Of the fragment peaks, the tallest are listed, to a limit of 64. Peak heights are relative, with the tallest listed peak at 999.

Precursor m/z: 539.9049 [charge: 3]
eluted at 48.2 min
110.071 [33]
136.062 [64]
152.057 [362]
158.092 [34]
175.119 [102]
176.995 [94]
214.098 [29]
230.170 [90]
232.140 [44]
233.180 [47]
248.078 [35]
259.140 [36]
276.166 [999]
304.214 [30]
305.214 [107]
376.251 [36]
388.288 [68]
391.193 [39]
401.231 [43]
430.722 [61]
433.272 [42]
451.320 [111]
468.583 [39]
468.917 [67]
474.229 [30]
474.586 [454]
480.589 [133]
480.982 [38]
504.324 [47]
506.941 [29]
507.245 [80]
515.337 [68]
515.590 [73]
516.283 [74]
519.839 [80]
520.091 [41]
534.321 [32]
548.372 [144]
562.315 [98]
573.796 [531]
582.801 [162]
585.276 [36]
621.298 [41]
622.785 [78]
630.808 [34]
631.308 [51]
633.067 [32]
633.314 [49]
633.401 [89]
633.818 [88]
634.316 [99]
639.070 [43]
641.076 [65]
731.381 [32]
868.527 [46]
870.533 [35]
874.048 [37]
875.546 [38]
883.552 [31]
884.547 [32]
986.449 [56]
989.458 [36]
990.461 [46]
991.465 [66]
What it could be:
1. [+304.2071]-AGET[+79.9663]RFT[+79.9663]DTR	99%
PTMs: a TMTpro tag on the N-terminus, phosphorylation on T4 and phosphorylation on T7; Formula: C55[13C]7H103N17[15N]2O27P2; Calculated mass: 1616.6922 Da; Precursor error: +0.4 ppm; Backbone bonds with an ion: 6 of 9; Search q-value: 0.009; Protein match: Elongation factor 2 (Eef2, P58252); Location: 51-60; Organism: Mus musculus; Order taken from the database: T4-T7
What each peak is:
y1-NH3+: 158.092
y1+: 175.119
y2-NH3+: 259.140
y2+: 276.166
intact tag: 305.214
b1+: 376.251
y3+: 391.193
b5-H3PO4++: 401.231
b2+: 433.272
y4-H3PO4+: 474.229
prec-H3PO4+++: 507.245
a3+: 534.321
b3+: 562.315
y5-H3PO4+: 621.298
b8-H3PO4++: 622.785

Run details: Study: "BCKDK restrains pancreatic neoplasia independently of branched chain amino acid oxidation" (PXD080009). Species sampled: Mus musculus. Mouse pancreas tissue from a KRAS G12D PanIN model was analysed to study the role of BCKDK and BCKDH complex loss in pancreatic neoplasia. Phosphopeptides were enriched and quantified with TMT 16-plex labelling. The enzyme used for digestion was trypsin. Acquisition: HCD on Orbitrap Fusion Lumos.